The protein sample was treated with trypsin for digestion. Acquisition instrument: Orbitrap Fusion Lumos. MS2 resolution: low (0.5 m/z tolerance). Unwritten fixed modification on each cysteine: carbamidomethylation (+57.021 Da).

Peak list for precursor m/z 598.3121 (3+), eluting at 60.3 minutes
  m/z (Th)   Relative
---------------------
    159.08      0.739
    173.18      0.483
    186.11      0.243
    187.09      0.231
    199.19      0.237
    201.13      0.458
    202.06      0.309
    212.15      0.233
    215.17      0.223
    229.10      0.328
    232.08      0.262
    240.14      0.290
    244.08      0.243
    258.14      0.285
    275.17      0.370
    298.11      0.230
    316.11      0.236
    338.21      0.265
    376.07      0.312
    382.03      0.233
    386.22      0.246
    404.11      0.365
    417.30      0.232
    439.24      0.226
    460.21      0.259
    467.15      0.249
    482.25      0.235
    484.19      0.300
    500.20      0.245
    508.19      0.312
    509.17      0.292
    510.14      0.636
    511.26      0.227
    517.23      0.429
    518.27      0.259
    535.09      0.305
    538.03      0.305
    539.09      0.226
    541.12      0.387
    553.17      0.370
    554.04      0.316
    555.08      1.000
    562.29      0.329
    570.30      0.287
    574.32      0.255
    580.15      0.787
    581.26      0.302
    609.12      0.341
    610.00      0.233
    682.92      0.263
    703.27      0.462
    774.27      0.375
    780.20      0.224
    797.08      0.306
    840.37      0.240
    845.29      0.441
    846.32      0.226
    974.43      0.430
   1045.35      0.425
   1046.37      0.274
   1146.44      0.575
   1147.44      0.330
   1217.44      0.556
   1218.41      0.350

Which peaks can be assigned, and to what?
imm W = 159.08, b2 = 201.13, b4^2 = 215.17, y2-NH3 = 258.14, y2 = 275.17, y3 = 404.11, y4-NH3 = 500.20, b10^2 = 510.14, y4 = 517.23, y11^2 = 609.12, y12^2 = 682.92, y5 = 703.27, y6 = 774.27, y14^2 = 797.08, y15^2 = 840.37, y7 = 845.29, y7 M+1 = 846.32, y8 = 974.43, y9 = 1045.35, y9 M+1 = 1046.37, y10 = 1146.44, y10 M+1 = 1147.44, y11 = 1217.44, y11 M+1 = 1218.41

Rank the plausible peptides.
LSNNFATAEAAWIEKK - 99%

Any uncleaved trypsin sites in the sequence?
Total missed: 1 (after K15).